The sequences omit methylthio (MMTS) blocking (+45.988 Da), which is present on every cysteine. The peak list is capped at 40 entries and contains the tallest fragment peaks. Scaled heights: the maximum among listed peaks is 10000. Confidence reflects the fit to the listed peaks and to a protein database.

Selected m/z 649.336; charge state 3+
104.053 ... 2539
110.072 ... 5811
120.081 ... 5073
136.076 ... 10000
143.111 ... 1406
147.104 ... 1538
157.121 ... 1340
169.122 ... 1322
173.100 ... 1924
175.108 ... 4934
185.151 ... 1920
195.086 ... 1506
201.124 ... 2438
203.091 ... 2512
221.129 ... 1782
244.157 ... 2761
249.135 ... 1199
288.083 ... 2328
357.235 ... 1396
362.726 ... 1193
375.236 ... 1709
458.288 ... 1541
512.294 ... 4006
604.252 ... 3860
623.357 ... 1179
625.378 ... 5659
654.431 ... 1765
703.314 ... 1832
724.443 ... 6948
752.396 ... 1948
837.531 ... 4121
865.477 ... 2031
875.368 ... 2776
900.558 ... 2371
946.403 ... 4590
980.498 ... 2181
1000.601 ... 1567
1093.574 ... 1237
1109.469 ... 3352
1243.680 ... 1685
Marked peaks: y3 +TVR (375.236), y4 +H (512.294), y5 +L (625.378), y6 +V (724.443), y6 2+ (362.726), y7 +L (837.531), y8 +Y (1000.601), y11 +GDA (1243.680), b2 +HG (195.086), b5 +DFF (604.252), b6 +V (703.314), b8 +GD (875.368), b9 +A (946.403), b10 +Y (1109.469), int(TV) (201.124), Imm-H (110.072), Imm-F (120.081), Imm-Y (136.076)
Peptide candidates: {"HGDFFVGDAYLVLHTVR": "confident, 99%"}
Elemental formula: C91H132N24O24; Calculated mass: 1944.9846 Da; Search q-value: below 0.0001; Protein: Scinderin (SCIN, Q5ZIV9); Species: Gallus gallus; Measured neutral mass: 1944.986 Da; Order taken from the database: H1-G2, D3-F5, G7-D8, T15-R17

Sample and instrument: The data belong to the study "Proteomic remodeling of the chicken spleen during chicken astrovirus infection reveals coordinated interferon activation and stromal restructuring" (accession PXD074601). organism=Gallus gallus. The study asks how chicken astrovirus infection, linked to white chick syndrome, changes the spleen proteome. Twenty-one-day-old specific-pathogen-free White Leghorn chickens were orally infected with the virus or given PBS, and spleens taken 4 days later were compared by label-free quantitative proteomics and integrated with earlier RNA-seq data. Sample conditions: strain: specific-pathogen-free White Leghorn; material: spleen; time: 4 days post-infection. Proteins were cut into peptides with trypsin. Instrument | Q Exactive.